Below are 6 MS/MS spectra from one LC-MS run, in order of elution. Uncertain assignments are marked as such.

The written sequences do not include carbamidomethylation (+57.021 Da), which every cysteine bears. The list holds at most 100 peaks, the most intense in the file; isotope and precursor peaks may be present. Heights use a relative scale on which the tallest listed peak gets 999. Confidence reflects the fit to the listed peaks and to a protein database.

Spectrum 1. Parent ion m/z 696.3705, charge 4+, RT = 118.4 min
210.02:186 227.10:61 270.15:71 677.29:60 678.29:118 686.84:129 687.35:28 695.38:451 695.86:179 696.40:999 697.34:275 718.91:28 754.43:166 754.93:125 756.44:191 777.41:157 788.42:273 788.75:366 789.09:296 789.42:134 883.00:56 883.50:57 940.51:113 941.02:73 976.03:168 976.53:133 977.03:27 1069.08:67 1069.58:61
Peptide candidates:
1. APTFPESVADGTVATWHKKPGEAVKR as its M+3 isotope | probable
Elemental formula: C125H195N35O37; Explained intensity: 49%; Bonds covered: 9 of 25; Protein: Dihydrolipoyllysine-residue succinyltransferase component of 2-oxoglutarate dehydrogenase complex (sucB, Q88FB0); Organism: Pseudomonas putida; Precursor neutral mass: 2781.453 Da (M+3 peak)
Fragment ions: 756.44 [y(7)]; 718.91 [y(12)++]; 754.43 [y(13)++]; 883.00 [y(16)++]; 940.51 [y(17)++]; 976.03 [y(18)++]; 1069.08 [y(20)++]; 788.42 [y(22)+++]; 270.15 [b(3)]; 227.10 [int(PE)]; 754.93 [y(13)++ isotope]; 788.75 [y(22)+++ isotope]; 789.09 [y(22)+++ 2nd isotope]; 789.42 [y(22)+++ 3rd isotope]; 883.50 [y(16)++ isotope]; 941.02 [y(17)++ isotope]; 976.53 [y(18)++ isotope]; 977.03 [y(18)++ 2nd isotope]; 1069.58 [y(20)++ isotope]

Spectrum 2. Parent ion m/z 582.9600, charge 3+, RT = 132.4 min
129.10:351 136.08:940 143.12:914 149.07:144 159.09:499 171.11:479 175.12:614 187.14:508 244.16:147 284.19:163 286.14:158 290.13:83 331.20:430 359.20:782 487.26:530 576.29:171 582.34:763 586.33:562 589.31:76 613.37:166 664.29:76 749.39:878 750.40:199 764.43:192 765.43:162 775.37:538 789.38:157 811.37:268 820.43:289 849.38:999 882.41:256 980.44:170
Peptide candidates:
1. AVGPETWNAAYVQPSR as its M+1 isotope | probable
Elemental formula: C78H116N22O24; Explained intensity: 54%; Bonds covered: 7 of 15; Protein: Glycine--tRNA ligase alpha subunit (glyQ, Q88RR8); Organism: Pseudomonas putida; Precursor neutral mass: 1745.858 Da (M+1 peak)
Fragment ions: 175.12 [y(1)]; 359.20 [y(3)]; 487.26 [y(4)]; 586.33 [y(5)]; 749.39 [y(6)]; 820.43 [y(7)]; 171.11 [b(2)]; 980.44 [b(10)-NH3]; 143.12 [a(2)]; 136.08 [Imm-Y]; 159.09 [Imm-W]; 750.40 [y(6) isotope]

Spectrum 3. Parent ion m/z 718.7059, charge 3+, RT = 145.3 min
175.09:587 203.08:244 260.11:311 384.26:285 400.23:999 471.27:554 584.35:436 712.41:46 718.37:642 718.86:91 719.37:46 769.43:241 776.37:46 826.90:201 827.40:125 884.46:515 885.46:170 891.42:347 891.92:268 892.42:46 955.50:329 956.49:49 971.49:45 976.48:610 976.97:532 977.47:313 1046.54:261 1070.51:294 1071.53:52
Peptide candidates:
1. AAKLPDGFGNLDAN(deam)GQLAPGAR | probable
Elemental formula: C93H148N28O31; Explained intensity: 46%; Bonds covered: 10 of 21; Protein: Aldose-ketose isomerase (yihS, Q88P39); Organism: Pseudomonas putida; Precursor neutral mass: 2153.096 Da
Fragment ions: 400.23 [y(4)]; 471.27 [y(5)]; 584.35 [y(6)]; 712.41 [y(7)]; 769.43 [y(8)]; 884.46 [y(9)]; 955.50 [y(10)]; 1070.51 [y(11)]; 384.26 [b(4)]; 971.49 [b(10)]; 885.46 [y(9) isotope]; 956.49 [y(10) isotope]; 1071.53 [y(11) isotope]

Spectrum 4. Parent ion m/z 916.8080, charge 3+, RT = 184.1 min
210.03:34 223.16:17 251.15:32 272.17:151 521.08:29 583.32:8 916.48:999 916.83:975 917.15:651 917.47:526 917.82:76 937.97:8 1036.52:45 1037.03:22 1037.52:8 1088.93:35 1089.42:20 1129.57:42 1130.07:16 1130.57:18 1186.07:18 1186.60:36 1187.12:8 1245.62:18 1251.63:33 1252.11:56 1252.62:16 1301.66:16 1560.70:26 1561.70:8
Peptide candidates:
1. TRPLDEAISSAGGVRFEGLDEGLMVK as its M+1 isotope | possible
Precursor neutral mass: 2747.402 Da (M+1 peak)
Fragment ions: 1245.62 [y(24)++]; 583.32 [b(5)]; 1036.52 [b(20)++]; 1129.57 [b(22)++]; 1251.63 [b(24)++]; 916.48 [parent+++]; 1037.03 [b(20)++ isotope]; 1037.52 [b(20)++ 2nd isotope]; 1130.07 [b(22)++ isotope]; 1130.57 [b(22)++ 2nd isotope]

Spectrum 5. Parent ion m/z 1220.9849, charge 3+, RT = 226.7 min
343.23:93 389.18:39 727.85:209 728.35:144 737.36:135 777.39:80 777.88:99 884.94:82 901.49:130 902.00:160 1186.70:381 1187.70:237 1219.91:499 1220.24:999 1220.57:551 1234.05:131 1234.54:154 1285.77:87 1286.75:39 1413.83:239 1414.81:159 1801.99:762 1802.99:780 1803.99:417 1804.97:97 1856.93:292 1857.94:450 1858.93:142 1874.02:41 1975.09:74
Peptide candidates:
1. QRPWYGAAANAGQTVLTAPYQGAVGGLMVTIATPVK as its M+3 isotope | possible
Precursor neutral mass: 3659.933 Da (M+3 peak)
Fragment ions: 343.23 [y(3)]; 1186.70 [y(12)]; 1285.77 [y(13)]; 1413.83 [y(15)]; 1801.99 [y(18)]; 901.49 [y(18)++]; 1856.93 [b(18)]; 727.85 [b(14)-H2O++]; 777.39 [b(15)-H2O++]; 777.88 [b(15)-NH3++]; 884.94 [b(17)-NH3++]; 389.18 [int(PYQ)]; 728.35 [b(14)-H2O++ isotope]; 1187.70 [y(12) isotope]; 1802.99 [y(18) isotope]; 1803.99 [y(18) 2nd isotope]; 1857.94 [b(18) isotope]

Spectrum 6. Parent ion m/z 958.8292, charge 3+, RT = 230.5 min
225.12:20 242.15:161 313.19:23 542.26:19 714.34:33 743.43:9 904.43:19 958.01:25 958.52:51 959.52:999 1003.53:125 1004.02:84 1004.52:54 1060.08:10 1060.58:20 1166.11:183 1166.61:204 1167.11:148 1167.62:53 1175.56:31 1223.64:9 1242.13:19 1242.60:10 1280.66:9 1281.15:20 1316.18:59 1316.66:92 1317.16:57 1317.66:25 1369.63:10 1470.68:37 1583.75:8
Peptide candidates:
1. LQANDPDLPVILLTGHGDVPMAVEAMR as its M+2 isotope | probable
Elemental formula: C125H206N34O39S2; Explained intensity: 46%; Bonds covered: 11 of 26; Protein: C4-dicarboxylate transport transcriptional regulatory protein (dctD-III, Q88N15); Organism: Pseudomonas putida; Precursor neutral mass: 2873.466 Da (M+2 peak)
Fragment ions: 904.43 [y(8)]; 1003.53 [y(9)]; 1175.56 [y(11)]; 1369.63 [y(13)]; 1470.68 [y(14)]; 1583.75 [y(15)]; 1060.08 [y(20)++]; 1166.11 [y(22)++]; 1223.64 [y(23)++]; 1280.66 [y(24)++]; 1316.18 [y(25)++]; 242.15 [b(2)]; 313.19 [b(3)]; 542.26 [b(5)]; 225.12 [b(2)-NH3]; 1004.52 [y(9) isotope]; 1060.58 [y(20)++ isotope]; 1166.61 [y(22)++ isotope]; 1167.11 [y(22)++ 2nd isotope]; 1167.62 [y(22)++ 3rd isotope]

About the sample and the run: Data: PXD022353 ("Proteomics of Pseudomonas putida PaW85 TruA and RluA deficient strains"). This sample is of Pseudomonas putida KT2440 origin. Sample details: strain: PaW85 (KT2440 isogenic); material: whole cells; genotype: truA deletion; medium: M9 glucose + casamino acids; time: mid-log phase. Proteins were cut into peptides with trypsin. Instrument: LTQ Orbitrap XL.